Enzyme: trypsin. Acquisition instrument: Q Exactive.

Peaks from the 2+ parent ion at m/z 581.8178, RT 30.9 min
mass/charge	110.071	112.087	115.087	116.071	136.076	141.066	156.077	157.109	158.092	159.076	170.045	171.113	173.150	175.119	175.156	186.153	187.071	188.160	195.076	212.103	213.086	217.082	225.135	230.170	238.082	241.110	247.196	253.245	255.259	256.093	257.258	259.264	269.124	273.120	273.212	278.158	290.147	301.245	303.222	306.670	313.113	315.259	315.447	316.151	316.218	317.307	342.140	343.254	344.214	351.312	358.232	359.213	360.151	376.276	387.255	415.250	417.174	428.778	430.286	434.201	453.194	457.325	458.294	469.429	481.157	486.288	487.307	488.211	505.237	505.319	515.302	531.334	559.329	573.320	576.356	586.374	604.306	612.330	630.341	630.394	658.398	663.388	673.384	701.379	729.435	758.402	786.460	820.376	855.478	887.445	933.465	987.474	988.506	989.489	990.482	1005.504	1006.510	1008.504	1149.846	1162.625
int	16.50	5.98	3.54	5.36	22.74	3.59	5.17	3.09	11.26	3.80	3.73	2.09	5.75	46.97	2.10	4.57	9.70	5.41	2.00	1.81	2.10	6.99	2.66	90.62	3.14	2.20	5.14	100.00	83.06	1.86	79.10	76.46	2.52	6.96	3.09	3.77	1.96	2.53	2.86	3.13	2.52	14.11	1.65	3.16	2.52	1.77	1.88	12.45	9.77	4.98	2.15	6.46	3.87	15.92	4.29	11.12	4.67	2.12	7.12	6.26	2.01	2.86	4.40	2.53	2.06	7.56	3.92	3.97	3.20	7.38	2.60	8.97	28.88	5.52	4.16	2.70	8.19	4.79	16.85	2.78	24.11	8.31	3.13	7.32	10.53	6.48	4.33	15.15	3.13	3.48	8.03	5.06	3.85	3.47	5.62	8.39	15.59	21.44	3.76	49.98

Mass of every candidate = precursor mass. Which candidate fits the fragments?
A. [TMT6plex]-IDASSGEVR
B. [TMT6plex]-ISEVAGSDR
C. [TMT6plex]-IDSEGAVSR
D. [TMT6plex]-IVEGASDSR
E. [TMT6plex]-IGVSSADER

B, namely [TMT6plex]-ISEVAGSDR. The number of matched b and y ions is 4 for A, 13 for B, 4 for C, 5 for D and 5 for E.

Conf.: 99%
Ions assigned: {"175.119": "y1 +R", "290.147": "y2 +D", "434.201": "y4 +GS", "505.237": "y5 +A", "604.306": "y6 +V", "820.376": "y8 +SE", "343.254": "b1 +[TMT6plex]-I", "430.286": "b2 +S", "559.329": "b3 +E", "658.398": "b4 +V", "729.435": "b5 +A", "786.460": "b6 +G", "988.506": "b8 +SD", "157.109": "y1-H2O", "158.092": "y1-NH3", "273.120": "y2-NH3", "360.151": "y3-NH3", "417.174": "y4-NH3", "488.211": "y5-NH3", "855.478": "b7-H2O", "315.259": "a1", "531.334": "a3", "1162.625": "precursor", "316.151": "SEV internal", "112.087": "R-NH3 immonium", "230.170": "tag ion"}